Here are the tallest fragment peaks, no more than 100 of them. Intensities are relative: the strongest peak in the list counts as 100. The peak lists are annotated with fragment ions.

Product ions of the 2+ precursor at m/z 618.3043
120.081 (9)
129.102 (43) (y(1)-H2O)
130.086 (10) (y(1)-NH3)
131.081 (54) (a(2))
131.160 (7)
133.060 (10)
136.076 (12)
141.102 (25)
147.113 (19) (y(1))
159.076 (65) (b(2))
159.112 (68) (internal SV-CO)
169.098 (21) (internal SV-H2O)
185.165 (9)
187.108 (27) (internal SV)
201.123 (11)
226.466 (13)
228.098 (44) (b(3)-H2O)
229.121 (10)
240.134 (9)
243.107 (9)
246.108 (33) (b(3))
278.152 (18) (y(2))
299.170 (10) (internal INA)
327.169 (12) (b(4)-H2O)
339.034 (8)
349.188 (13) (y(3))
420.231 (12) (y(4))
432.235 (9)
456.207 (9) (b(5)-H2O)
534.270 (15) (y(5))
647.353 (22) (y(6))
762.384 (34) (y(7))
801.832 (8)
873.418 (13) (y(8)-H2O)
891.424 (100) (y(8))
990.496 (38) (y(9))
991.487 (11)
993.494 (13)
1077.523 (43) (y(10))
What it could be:
- SASVEDINAAMK [probable]
Mods: none; Elemental formula: C50H86N14O20S; Precursor error: +6.2 ppm; Explained intensity: 81%

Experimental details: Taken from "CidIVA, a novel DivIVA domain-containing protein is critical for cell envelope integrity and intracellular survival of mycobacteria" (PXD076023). Sample conditions: organism: Mycobacterium smegmatis; material: cell lysate immunoprecipitate; treatment: anti-FLAG pull-down; time: 12 h growth. Digest: trypsin. Recorded with HCD fragmentation (instrument: orbitrap).